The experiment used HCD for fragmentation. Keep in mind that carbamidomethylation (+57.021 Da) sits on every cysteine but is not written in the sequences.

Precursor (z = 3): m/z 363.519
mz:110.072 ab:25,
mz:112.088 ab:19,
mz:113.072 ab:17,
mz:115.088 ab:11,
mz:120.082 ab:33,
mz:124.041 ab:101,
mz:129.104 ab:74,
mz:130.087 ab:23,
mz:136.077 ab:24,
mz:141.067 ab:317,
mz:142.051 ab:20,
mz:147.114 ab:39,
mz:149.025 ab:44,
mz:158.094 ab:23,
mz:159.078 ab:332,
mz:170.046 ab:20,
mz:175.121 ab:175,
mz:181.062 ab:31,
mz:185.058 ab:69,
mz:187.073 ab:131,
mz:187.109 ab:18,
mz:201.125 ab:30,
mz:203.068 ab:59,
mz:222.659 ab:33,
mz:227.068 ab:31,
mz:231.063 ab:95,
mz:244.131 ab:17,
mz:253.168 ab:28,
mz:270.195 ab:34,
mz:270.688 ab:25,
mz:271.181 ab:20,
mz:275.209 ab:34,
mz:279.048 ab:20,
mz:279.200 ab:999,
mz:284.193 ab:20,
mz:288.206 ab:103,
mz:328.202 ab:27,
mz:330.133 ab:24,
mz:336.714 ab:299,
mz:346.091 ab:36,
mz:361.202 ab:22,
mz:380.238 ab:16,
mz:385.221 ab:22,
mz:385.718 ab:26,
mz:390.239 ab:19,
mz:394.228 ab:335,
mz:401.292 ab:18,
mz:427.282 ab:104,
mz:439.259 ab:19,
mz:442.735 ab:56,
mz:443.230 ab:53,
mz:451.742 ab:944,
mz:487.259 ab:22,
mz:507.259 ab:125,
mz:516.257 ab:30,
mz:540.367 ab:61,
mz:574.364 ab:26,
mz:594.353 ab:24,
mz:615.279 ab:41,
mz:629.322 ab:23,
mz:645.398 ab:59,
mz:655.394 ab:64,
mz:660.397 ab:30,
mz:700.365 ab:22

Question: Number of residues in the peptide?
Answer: Residue count: 9.

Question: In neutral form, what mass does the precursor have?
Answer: A neutral mass of 1087.535 Da follows from (m/z − 1.00728) × 3.

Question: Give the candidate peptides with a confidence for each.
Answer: GEDDDLRLR (prob. 99%)

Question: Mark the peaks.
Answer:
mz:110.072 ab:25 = unknown,
mz:112.088 ab:19 = imm R-NH3,
mz:113.072 ab:17 = unknown,
mz:115.088 ab:11 = unknown,
mz:120.082 ab:33 = unknown,
mz:124.041 ab:101 = unknown,
mz:129.104 ab:74 = unknown,
mz:130.087 ab:23 = unknown,
mz:136.077 ab:24 = unknown,
mz:141.067 ab:317 = unknown,
mz:142.051 ab:20 = unknown,
mz:147.114 ab:39 = unknown,
mz:149.025 ab:44 = unknown,
mz:158.094 ab:23 = y(1)-NH3,
mz:159.078 ab:332 = a(2),
mz:170.046 ab:20 = unknown,
mz:175.121 ab:175 = y(1),
mz:181.062 ab:31 = unknown,
mz:185.058 ab:69 = unknown,
mz:187.073 ab:131 = b(2),
mz:187.109 ab:18 = unknown,
mz:201.125 ab:30 = unknown,
mz:203.068 ab:59 = internal-DD-CO,
mz:222.659 ab:33 = y(3)++,
mz:227.068 ab:31 = unknown,
mz:231.063 ab:95 = internal-DD,
mz:244.131 ab:17 = unknown,
mz:253.168 ab:28 = unknown,
mz:270.195 ab:34 = y(2)-H2O,
mz:270.688 ab:25 = y(4)-NH3++,
mz:271.181 ab:20 = y(2)-NH3,
mz:275.209 ab:34 = unknown,
mz:279.048 ab:20 = unknown,
mz:279.200 ab:999 = y(4)++,
mz:284.193 ab:20 = unknown,
mz:288.206 ab:103 = y(2),
mz:328.202 ab:27 = y(5)-NH3++,
mz:330.133 ab:24 = unknown,
mz:336.714 ab:299 = y(5)++,
mz:346.091 ab:36 = internal-DDD,
mz:361.202 ab:22 = unknown,
mz:380.238 ab:16 = unknown,
mz:385.221 ab:22 = y(6)-H2O++,
mz:385.718 ab:26 = y(6)-NH3++,
mz:390.239 ab:19 = unknown,
mz:394.228 ab:335 = y(6)++,
mz:401.292 ab:18 = unknown,
mz:427.282 ab:104 = y(3)-NH3,
mz:439.259 ab:19 = unknown,
mz:442.735 ab:56 = y(7)-H2O++,
mz:443.230 ab:53 = y(7)-NH3++,
mz:451.742 ab:944 = y(7)++,
mz:487.259 ab:22 = unknown,
mz:507.259 ab:125 = y(8)-H2O++,
mz:516.257 ab:30 = unknown,
mz:540.367 ab:61 = y(4)-NH3,
mz:574.364 ab:26 = unknown,
mz:594.353 ab:24 = unknown,
mz:615.279 ab:41 = unknown,
mz:629.322 ab:23 = unknown,
mz:645.398 ab:59 = unknown,
mz:655.394 ab:64 = y(5)-NH3,
mz:660.397 ab:30 = unknown,
mz:700.365 ab:22 = unknown

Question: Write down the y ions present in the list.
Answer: y1, y2, y3, y4, y5, y6 and y7.

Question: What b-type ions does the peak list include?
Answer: b2.